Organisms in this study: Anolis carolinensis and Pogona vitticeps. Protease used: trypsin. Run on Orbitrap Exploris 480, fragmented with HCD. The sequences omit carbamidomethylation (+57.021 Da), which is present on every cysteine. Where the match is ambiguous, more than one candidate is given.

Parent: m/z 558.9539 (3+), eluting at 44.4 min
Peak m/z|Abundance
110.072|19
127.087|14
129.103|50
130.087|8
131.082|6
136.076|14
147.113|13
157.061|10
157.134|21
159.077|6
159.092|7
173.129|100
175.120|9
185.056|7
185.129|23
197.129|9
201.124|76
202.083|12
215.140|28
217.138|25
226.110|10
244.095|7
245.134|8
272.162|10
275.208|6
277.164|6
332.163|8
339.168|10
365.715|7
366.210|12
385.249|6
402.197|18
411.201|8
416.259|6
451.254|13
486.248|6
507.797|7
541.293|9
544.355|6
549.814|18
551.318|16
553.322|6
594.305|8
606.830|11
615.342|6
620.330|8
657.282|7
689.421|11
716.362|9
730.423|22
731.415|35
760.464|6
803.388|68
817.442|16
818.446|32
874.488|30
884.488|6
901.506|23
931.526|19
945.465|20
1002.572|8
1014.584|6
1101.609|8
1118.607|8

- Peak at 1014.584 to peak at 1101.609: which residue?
  The spacing of 87.025 matches serine (S), whose residue mass is 87.032.

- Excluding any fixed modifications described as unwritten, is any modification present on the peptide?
  Negative.

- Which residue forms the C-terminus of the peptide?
  Arginine, i.e. R.

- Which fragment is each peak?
  y1 +R 175.120, y4 +QIK 544.355, y5 +W 730.423, y5^2 365.715, y7 +GN 901.506, y7^2 451.254, y8 +L 1014.584, y8^2 507.797, y9 +S 1101.609, y9^2 551.318, y10^2 +Q 615.342, b2 +SN 202.083, y7-17 884.488, y10-17^2 606.830, b2-17 185.056, immonium W 159.092

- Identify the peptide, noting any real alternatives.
  SNEDQSLGNWQIKR
Assignment confidence: 0.90
Alternative assignments: none close

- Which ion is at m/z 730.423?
  m/z 730.423 is y5: the last 5 residues (WQIKR), charge 1+.